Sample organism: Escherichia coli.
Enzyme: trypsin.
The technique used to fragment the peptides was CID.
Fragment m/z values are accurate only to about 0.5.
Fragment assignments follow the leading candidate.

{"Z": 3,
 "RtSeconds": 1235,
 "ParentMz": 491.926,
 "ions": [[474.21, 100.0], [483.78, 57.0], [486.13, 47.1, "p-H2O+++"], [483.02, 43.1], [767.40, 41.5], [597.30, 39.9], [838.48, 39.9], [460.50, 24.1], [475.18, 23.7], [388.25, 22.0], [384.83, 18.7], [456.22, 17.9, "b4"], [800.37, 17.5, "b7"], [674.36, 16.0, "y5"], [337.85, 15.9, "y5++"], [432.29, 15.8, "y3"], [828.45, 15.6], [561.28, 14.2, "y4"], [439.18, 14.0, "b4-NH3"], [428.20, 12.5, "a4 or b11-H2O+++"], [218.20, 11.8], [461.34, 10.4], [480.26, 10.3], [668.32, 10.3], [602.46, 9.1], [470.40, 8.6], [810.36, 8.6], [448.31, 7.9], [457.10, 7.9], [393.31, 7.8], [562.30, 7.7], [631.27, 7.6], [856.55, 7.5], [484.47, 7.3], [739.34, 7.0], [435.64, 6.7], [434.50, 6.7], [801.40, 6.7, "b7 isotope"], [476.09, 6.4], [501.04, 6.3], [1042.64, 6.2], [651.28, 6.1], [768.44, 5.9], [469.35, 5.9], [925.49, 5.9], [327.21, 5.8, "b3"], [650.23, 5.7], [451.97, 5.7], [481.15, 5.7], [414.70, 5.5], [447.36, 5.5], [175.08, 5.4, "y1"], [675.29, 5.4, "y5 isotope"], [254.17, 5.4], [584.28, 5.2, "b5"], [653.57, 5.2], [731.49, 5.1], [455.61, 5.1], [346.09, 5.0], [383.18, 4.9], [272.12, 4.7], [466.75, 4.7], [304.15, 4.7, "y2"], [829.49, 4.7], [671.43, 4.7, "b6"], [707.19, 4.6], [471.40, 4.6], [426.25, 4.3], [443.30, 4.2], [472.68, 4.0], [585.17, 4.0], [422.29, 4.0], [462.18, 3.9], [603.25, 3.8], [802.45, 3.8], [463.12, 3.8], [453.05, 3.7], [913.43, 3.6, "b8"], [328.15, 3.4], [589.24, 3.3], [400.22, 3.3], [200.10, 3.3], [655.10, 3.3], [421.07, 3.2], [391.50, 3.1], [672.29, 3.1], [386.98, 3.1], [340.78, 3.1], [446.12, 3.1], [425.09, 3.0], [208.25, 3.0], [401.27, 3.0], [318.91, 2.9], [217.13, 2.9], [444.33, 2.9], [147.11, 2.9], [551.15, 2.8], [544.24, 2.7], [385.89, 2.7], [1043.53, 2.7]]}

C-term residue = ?
Arginine, i.e. R.

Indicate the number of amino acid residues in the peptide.
12 residues long.

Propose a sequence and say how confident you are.
IRGEQSELEKER (99%)

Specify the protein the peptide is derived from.
DNA topoisomerase 4 subunit A (parC, P0AFI3), residues 433 to 444.

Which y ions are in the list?
y1, y2, y3, y4 and y5.